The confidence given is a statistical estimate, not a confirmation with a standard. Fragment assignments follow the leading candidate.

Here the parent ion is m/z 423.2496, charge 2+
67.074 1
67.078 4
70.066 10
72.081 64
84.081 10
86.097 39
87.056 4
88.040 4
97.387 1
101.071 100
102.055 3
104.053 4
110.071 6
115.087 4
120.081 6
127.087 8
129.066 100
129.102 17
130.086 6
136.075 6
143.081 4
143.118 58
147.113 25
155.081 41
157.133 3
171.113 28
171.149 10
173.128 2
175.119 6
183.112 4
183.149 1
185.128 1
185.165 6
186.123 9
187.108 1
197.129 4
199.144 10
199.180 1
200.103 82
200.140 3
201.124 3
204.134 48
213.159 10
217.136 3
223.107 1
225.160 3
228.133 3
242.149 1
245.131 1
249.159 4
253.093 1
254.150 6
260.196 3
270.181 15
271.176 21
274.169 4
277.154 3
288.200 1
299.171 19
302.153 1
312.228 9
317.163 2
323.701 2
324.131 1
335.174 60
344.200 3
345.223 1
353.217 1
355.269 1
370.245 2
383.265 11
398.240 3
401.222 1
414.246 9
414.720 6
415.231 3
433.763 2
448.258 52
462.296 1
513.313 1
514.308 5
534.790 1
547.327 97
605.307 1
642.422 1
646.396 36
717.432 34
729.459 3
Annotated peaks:
129.07	b2
101.07	a2
547.33	y5
200.10	b3
72.08	V immonium
335.17	y3
143.12	internal-AV-CO
448.26	y4
204.13	y2
86.10	L/I immonium
646.40	y6
717.43	y7
171.11	internal-AV
147.11	y1
271.18	a4
299.17	b4
129.10	y1-H2O
270.18	internal-AVV
383.27	internal-AVVL
84.08	K-NH3 immonium
213.16	internal-VL
199.14	internal-VV
171.15	internal-VV-CO
186.12	y2-H2O
414.25	precursor-H2O++
312.23	internal-VVL
130.09	y1-NH3
185.17	internal-VL-CO
104.05	M immonium
274.17	y5++
143.08	internal-AA
115.09	internal-AA-CO
217.14	internal-LM-CO
344.20	internal-VLM
398.24	b5
317.16	y3-H2O
370.25	a5
323.70	y6++
242.15	internal-AAV
401.22	internal-VLMG
187.11	y2-NH3
302.15	internal-LMG
245.13	internal-LM
Best match: GAAVVLMGK (confidence 0.99)
Modifications: none
Calculated mass: 844.4841 Da
Explained intensity: 85%
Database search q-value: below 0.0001
Observed mass: 844.485 Da

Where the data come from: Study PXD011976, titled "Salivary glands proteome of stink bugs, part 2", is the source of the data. Material from Nezara viridula was analysed. Proteolysis was carried out with trypsin. Run on Q Exactive Plus.